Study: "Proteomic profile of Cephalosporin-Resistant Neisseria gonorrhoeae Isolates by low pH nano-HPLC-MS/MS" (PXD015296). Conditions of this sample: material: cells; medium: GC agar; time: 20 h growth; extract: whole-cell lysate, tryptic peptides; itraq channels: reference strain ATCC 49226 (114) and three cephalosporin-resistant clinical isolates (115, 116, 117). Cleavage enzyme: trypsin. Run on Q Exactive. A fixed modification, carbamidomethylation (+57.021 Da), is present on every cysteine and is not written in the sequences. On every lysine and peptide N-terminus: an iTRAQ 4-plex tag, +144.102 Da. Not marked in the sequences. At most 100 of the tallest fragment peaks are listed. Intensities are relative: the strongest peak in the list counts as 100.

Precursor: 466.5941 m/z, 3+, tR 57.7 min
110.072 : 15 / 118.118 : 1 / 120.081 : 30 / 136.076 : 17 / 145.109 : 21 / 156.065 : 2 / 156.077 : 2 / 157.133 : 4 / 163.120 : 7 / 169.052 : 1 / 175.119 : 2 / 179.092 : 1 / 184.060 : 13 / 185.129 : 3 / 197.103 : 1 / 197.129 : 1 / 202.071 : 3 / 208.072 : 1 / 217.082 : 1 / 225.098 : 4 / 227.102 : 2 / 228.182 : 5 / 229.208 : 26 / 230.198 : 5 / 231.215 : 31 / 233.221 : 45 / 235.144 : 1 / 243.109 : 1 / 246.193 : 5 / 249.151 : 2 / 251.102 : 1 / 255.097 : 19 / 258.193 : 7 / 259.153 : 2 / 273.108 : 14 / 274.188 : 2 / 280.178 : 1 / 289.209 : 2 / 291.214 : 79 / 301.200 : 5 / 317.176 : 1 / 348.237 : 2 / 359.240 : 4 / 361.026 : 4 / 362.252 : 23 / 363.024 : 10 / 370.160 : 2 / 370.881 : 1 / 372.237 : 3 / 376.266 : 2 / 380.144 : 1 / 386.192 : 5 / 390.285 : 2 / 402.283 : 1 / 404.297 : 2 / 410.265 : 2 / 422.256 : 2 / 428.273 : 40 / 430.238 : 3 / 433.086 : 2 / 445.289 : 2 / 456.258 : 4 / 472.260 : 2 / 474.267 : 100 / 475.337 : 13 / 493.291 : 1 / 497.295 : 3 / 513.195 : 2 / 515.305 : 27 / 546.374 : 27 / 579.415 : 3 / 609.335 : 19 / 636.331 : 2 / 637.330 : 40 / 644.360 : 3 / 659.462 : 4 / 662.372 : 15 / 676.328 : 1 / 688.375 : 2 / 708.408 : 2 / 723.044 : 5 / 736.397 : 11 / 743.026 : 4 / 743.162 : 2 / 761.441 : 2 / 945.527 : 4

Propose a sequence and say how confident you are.
1. LTDYVFSHK | 99%

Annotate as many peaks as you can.
110.072 = H immonium; 120.081 = F immonium; 136.076 = Y immonium; 145.109 = intact tag; 197.103 = internal SH-CO; 217.082 = internal TD; 225.098 = internal SH; 230.198 = a1; 249.151 = y3-H2O++; 258.193 = b1; 274.188 = y1-NH3; 291.214 = y1; 359.240 = b2; 380.144 = internal TDY; 410.265 = y2-H2O; 428.273 = y2; 456.258 = b3-H2O; 474.267 = b3; 497.295 = y3-H2O; 515.305 = y3; 609.335 = a4; 637.330 = b4; 644.360 = y4-H2O; 662.372 = y4; 708.408 = a5; 736.397 = b5; 761.441 = y5

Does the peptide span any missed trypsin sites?
No, none.

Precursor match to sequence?
By calculation the m/z is 466.5938, which means an error of +0.7 ppm.

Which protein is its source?
TrfA (ESCNG_190009, D5K9I6), residues 227 to 235.

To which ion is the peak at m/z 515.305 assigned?
Ion y3 is the peak at m/z 515.305: the last 3 residues (SHK), charge 1+.